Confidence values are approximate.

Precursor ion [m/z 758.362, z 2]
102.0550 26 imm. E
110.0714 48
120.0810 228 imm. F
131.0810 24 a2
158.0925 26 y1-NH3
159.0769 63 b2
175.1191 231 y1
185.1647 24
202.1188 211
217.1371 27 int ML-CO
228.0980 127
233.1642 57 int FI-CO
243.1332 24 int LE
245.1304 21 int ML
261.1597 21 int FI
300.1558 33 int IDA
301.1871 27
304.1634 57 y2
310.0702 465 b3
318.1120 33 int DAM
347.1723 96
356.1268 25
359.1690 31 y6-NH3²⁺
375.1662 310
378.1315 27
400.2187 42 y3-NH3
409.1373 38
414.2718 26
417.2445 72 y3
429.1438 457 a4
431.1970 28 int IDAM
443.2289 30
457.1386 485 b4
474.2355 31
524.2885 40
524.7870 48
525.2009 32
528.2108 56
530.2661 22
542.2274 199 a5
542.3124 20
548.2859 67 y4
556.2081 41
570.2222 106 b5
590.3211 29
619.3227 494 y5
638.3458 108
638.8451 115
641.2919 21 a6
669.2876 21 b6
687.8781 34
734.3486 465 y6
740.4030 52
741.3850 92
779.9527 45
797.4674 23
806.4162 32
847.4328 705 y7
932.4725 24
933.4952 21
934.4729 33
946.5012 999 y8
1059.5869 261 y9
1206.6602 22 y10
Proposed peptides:
1. TGC[Trioxidation]FIVIDAMLER, fairly high, 90%
Modified residues: trioxidation on C3
Calculated mass: 1514.7109 Da
Matched intensity: 75%
Cleavages seen: 11 of 12
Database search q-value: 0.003
Neutral mass: 1514.709 Da
Residues the ladder does not order: T1-G2

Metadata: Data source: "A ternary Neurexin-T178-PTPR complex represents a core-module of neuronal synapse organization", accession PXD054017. Species in the dataset: Mus musculus and Rattus norvegicus. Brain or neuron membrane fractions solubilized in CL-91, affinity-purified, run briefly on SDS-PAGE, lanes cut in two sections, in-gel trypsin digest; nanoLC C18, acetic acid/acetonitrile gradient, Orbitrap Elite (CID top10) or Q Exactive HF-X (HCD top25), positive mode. Conditions of this sample: genotype: T178B knockdown (shRNA); treatment: affinity purification with anti-PTPRS; method: Q Exactive HF-X, HCD top25. Digestion was done with trypsin.